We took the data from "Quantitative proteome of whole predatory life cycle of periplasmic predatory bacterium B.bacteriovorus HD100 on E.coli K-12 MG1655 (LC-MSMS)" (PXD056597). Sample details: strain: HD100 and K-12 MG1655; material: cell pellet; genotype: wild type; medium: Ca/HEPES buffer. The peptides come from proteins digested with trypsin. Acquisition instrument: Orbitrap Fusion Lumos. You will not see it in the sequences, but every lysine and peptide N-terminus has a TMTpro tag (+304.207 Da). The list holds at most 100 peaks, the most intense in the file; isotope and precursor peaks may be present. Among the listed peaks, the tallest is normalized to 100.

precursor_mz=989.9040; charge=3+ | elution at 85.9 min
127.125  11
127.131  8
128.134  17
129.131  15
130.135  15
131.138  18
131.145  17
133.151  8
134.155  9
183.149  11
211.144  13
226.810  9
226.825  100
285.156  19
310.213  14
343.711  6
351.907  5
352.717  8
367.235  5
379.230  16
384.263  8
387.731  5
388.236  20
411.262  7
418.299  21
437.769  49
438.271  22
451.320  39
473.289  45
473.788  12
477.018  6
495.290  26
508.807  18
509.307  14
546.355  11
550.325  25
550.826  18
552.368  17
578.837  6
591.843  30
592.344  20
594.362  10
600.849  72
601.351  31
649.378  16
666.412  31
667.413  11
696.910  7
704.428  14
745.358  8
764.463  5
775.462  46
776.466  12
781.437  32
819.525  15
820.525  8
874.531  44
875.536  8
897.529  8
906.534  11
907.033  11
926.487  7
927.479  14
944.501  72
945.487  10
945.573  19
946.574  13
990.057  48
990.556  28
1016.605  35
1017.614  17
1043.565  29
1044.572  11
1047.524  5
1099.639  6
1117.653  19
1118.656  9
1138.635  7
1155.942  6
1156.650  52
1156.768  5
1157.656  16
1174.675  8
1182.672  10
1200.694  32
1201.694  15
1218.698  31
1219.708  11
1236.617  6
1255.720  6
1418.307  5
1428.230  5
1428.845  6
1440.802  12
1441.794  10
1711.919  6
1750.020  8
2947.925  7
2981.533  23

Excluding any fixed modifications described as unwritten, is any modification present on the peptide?
No reportable modification.

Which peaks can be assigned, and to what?
451.32 = y_1 +K, 552.37 = y_2 +T, 666.41 = y_3 +N, 781.44 = y_4 +D, 944.50 = y_5 +Y, 1043.57 = y_6 +V, 1156.65 = y_7 +L, 578.84 = y_7++, 1255.72 = y_8 +V, 1440.80 = y_10 +GQ, 1750.02 = y_13 +PLV, 418.30 = b_1 +I, 546.36 = b_2 +Q, 704.43 = b_4 +GT, 775.46 = b_5 +A, 874.53 = b_6 +V, 945.57 = b_7 +A, 1016.61 = b_8 +A, 1117.65 = b_9 +T, 1218.70 = b_10 +T, 1428.85 = b_12 +PL, 649.38 = y_3-NH3, 926.49 = y_5-H2O, 927.48 = y_5-NH3, 1138.64 = y_7-H2O, 1099.64 = b_9-H2O, 1200.69 = b_10-H2O, 183.15 = internal PL-CO, 211.14 = internal PL, 285.16 = internal VGQ, 310.21 = internal PLV, 367.24 = internal PLVG, 411.26 = internal TPLV, 495.29 = internal PLVGQ, 594.36 = internal PLVGQV, 127.13 = reporter ion, 127.13 = reporter ion, 128.13 = reporter ion, 129.13 = reporter ion, 130.14 = reporter ion, 131.14 = reporter ion, 131.15 = reporter ion, 133.15 = reporter ion, 134.16 = reporter ion, 667.41 = y_3 isotope, 776.47 = b_5 isotope, 875.54 = b_6 isotope, 946.57 = b_7 isotope, 1017.61 = b_8 isotope, 1044.57 = y_6 isotope, 1118.66 = b_9 isotope, 1157.66 = y_7 isotope, 1201.69 = b_10-H2O isotope, 1219.71 = b_10 isotope, 1441.79 = y_10 isotope

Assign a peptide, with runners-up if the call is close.
IQGTAVAATTPLVGQVLVYDNTK, firm

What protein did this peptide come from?
Cell wall surface anchor family protein (Bd1334, Q6MNC5), residues 497 to 519.

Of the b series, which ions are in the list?
b1, b2, b4, b5, b6, b7, b8, b9, b10 and b12.